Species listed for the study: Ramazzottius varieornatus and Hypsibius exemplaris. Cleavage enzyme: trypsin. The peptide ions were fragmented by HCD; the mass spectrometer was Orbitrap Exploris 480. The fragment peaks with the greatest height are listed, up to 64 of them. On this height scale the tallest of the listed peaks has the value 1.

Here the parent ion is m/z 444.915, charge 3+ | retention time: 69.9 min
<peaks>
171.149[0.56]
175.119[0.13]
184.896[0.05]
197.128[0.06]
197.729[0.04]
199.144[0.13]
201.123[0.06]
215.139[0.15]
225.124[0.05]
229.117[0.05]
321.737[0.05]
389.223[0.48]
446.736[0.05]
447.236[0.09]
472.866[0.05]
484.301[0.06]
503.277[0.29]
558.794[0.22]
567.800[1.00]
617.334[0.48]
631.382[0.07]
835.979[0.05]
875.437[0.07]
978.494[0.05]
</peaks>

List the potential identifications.
VVELDFEAVRR [secure]

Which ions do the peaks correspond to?
171.149 = a2, 175.119 = y1, 199.144 = b2, 201.123 = int(VE-CO), 229.117 = int(VE), 389.223 = y6 2+, 446.736 = y7 2+, 484.301 = y4-NH3, 503.277 = y8 2+, 558.794 = y9-H2O 2+, 567.800 = y9 2+, 617.334 = y10 2+, 875.437 = y7-NH3

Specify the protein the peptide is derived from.
CN hydrolase domain-containing protein (BV898_16967, A0A9X6NE82, Hypsibius exemplaris), residues 239 to 249.